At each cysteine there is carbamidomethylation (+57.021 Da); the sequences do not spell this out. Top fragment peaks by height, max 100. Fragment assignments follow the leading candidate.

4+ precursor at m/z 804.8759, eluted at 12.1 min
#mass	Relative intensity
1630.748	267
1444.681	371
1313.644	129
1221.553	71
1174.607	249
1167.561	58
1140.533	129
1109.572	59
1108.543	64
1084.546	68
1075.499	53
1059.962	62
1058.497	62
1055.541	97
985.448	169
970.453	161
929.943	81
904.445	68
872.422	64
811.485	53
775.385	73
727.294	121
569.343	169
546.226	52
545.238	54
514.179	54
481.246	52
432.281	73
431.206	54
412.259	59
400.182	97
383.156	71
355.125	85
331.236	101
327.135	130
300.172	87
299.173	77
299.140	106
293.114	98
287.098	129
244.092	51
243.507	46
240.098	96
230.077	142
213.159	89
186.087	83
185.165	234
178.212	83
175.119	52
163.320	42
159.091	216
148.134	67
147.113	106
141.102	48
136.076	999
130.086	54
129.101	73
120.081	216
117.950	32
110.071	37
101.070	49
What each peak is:
101.070,Q immonium
110.071,H immonium
129.101,y1-H2O
130.086,y1-NH3
136.076,Y immonium
147.113,y1
159.091,W immonium
185.165,a2
213.159,b2
230.077,int ND
244.092,int QD
287.098,int NDG
293.114,int YE
299.140,int YY-CO
300.172,int LW
327.135,int YY
331.236,y3
400.182,int INDG
432.281,y4
481.246,b5-H2O
569.343,y5
775.385,b7
811.485,y7
872.422,y14(2+)
929.943,y15(2+)
985.448,y16-NH3(2+)
1055.541,y9
1058.497,y17(2+)
1167.561,y10-NH3
1221.553,y19(2+)
1313.644,y11
1444.681,y12
1630.748,y13
Match: VINDGLYYYEQDLWMEEDENKHTAIK
Estimated confidence: 99%
Alternatives: none close
Modified residues: none | Formula: C144H210N34O48S | Calculated mass: 3215.4757 Da | Share of listed intensity explained: 67% | Bonds covered: 14 of 25 | Observed mass: 3215.474 Da

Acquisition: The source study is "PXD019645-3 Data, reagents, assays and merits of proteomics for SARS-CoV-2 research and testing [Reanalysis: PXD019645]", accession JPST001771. Experimental condition: material: cells. Digestion enzyme: trypsin. MS instrument: Orbitrap Fusion Lumos.